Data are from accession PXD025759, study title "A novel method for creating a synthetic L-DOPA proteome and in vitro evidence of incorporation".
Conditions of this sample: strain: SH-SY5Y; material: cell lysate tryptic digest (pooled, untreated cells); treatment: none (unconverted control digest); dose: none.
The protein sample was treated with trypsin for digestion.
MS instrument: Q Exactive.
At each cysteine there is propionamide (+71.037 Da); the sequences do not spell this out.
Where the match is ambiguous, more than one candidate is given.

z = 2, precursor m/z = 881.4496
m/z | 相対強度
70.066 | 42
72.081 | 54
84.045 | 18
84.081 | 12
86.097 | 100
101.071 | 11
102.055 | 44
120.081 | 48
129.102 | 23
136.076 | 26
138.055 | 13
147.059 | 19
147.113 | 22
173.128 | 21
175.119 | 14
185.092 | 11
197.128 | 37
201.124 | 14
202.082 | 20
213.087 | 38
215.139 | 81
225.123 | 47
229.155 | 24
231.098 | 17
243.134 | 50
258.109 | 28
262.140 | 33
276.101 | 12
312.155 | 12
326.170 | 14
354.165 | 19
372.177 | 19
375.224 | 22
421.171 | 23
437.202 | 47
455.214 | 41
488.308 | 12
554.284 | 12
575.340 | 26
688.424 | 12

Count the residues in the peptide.
15 residues in total.

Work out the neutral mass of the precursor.
1760.885 Da, the result of (m/z minus 1.00728) times 2.

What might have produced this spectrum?
ELETVCNDVLSLLDK
Confidence in the match: confident
Not ruled out: none

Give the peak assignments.
147.113 [y1 +K]; 262.140 [y2 +D]; 375.224 [y3 +L]; 488.308 [y4 +L]; 575.340 [y5 +S]; 688.424 [y6 +L]; 243.134 [b2 +EL]; 372.177 [b3 +E]; 129.102 [y1-18]; 225.123 [b2-18]; 354.165 [b3-18]; 455.214 [b4-18]; 554.284 [b5-18]; 102.055 [a1]; 215.139 [a2]; 173.128 [int TV-28]; 201.124 [int TV]; 213.087 [int ET-18]; 231.098 [int ET]; 72.081 [imm(V)]; 84.045 [imm(E-18)]; 84.081 [imm(K-17)]; 86.097 [imm(L/I)]

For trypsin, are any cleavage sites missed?
Count: 0.

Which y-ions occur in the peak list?
y1, y2, y3, y4, y5 and y6.

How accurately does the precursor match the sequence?
Theoretical m/z 881.4506; mass error -1.1 ppm.